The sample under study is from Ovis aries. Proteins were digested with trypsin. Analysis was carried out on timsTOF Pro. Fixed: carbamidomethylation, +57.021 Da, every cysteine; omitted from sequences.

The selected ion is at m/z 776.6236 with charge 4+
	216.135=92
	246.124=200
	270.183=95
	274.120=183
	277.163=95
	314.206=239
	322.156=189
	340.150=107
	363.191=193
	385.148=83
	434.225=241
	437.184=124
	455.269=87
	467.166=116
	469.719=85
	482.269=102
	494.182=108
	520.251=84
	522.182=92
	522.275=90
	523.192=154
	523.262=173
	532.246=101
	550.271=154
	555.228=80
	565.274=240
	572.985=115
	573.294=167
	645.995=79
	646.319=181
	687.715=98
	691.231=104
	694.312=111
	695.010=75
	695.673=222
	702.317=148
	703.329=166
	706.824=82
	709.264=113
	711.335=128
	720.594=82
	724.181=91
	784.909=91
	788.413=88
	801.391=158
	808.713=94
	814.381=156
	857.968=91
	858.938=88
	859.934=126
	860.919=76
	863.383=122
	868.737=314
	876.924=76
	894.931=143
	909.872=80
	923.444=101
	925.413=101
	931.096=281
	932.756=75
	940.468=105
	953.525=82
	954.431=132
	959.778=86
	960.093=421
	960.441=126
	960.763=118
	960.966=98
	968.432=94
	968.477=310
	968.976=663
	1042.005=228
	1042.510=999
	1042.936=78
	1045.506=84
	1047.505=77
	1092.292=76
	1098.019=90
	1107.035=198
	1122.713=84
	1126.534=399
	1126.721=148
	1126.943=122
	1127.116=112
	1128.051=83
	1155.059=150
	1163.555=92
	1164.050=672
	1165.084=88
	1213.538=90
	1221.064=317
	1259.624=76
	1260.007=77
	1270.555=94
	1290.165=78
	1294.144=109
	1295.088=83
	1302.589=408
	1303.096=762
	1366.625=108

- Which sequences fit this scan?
  LISWYDNEFGYSNRVVDLMVHMASKE (0.99)

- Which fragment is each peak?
  363.191 [y(3) +SKE]; 434.225 [y(4) +A]; 565.274 [y(5) +M]; 702.317 [y(6) +H]; 801.391 [y(7) +V]; 1045.506 [y(9) +LM]; 523.262 [y(9)(2+)]; 1259.624 [y(11) +VD]; 968.477 [y(17)(2+)]; 645.995 [y(17)(3+)]; 1042.005 [y(18)(2+) +F]; 695.010 [y(18)(3+)]; 1163.555 [y(20)(2+) +NE]; 1221.064 [y(21)(2+) +D]; 814.381 [y(21)(3+)]; 1302.589 [y(22)(2+) +Y]; 868.737 [y(22)(3+)]; 959.778 [y(24)(3+) +SW]; 314.206 [b(3) +LIS]; 1098.019 [y(19)-17(2+)]; 1155.059 [y(20)-17(2+)]; 482.269 [b(4)-18]; 437.184 [int SWY]; 522.182 [int YDNE]; 550.271 [int ISWY]; 968.976 [y(17)(2+) iso1]; 1303.096 [y(22)(2+) iso1]

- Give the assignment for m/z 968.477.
  m/z 968.477, ion y(17)(2+), the last 17 residues (GYSNRVVDLMVHMASKE), charge 2+.

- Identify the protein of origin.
  Glyceraldehyde-3-phosphate dehydrogenase (GAPDH, Q28554), residues 297 to 322; number of other genes with the same peptide: 2.

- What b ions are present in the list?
  b3.

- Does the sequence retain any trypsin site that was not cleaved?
  n = 2; after R14 and K25.